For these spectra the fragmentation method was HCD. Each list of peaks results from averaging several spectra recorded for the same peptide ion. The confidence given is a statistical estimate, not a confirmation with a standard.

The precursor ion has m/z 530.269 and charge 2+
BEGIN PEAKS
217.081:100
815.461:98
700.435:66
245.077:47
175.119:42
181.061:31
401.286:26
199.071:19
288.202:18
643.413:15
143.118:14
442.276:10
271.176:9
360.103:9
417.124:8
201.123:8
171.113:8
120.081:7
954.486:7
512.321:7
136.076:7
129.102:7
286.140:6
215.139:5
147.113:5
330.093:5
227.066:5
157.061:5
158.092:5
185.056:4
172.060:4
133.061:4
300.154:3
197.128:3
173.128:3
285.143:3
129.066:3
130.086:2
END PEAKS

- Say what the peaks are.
  - y1 +R, 175.12
- y2 +I, 288.20
- y3 +I, 401.29
- y5 +LE, 643.41
- y6 +G, 700.44
- y7 +D, 815.46
- b2 +DE, 245.08
- b3 +D, 360.10
- b4 +G, 417.12
- y1-NH3, 158.09
- y2-NH3, 271.18
- y4-H2O, 512.32
- b2-H2O, 227.07
- a2, 217.08
- internal-GL-CO, 143.12
- internal-GL, 171.11
- internal-DGL, 286.14
- internal-GLE, 300.15

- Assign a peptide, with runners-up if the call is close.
  DEDGLEIIR
Certainty: 99%
Also possible: -

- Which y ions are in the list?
  y1, y2, y3, y5, y6 and y7.

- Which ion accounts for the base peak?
  m/z 217.081: a2, the first 2 residues (DE), charge 1+, minus CO.